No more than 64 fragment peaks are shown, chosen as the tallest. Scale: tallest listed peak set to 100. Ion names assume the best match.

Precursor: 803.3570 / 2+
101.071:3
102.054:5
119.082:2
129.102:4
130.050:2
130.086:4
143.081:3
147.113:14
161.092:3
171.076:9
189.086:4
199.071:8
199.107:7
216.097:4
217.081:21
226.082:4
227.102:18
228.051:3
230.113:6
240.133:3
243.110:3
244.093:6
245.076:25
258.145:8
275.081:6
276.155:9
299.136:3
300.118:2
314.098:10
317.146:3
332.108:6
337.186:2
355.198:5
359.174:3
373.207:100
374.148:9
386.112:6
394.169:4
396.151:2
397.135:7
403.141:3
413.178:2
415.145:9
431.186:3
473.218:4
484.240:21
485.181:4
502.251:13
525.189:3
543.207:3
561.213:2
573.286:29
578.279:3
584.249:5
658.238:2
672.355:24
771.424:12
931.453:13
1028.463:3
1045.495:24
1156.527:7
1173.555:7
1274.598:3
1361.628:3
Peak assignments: y1 at 147.113; y2 at 276.155; y3 at 373.207; y4 at 502.251; y5 at 573.286; y6 at 672.355; y7 at 771.424; y8 at 931.453; y9 at 1045.495; y10 at 1173.555; y11 at 1274.598; y12 at 1361.628; b2 at 245.076; b3 at 332.108; b5 at 561.213; y1-H2O at 129.102; y1-NH3 at 130.086; y2-H2O at 258.145; y3-H2O at 355.198; y4-H2O at 484.240; y9-NH3 at 1028.463; y10-NH3 at 1156.527; y10-H2O++ at 578.279; b2-NH3 at 228.051; b3-H2O at 314.098; b4-H2O at 415.145; b5-H2O at 543.207; a2 at 217.081; int. ST-CO at 161.092; int. ST-H2O at 171.076; int. ST at 189.086; int. EP-CO at 199.107; int. EP at 227.102; int. TQ at 230.113; int. QN at 243.110; int. NC[+57.0215] at 275.081; int. STQ-H2O at 299.136; int. STQ at 317.146; int. C[+57.0215]VV at 359.174; int. NC[+57.0215]V at 374.148; int. QNC[+57.0215] at 403.141; int. STQN at 431.186; int. NC[+57.0215]VV at 473.218; imm(Q) at 101.071; imm(E) at 102.054
Likeliest peptide: N[+0.9840]ESTQNC[+57.0215]VVAEPEK
Conf.: 99%
Modified residues: deamidation on N1 and carbamidomethylation on C7 | Share of listed intensity explained: 87% | Protein's organism: Homo sapiens | Neutral mass: 1604.699 Da | Residues whose order the peaks leave open: N1-E2

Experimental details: The specimen is from Homo sapiens. Peptides were generated by digestion with trypsin. The peptide ions were fragmented by HCD.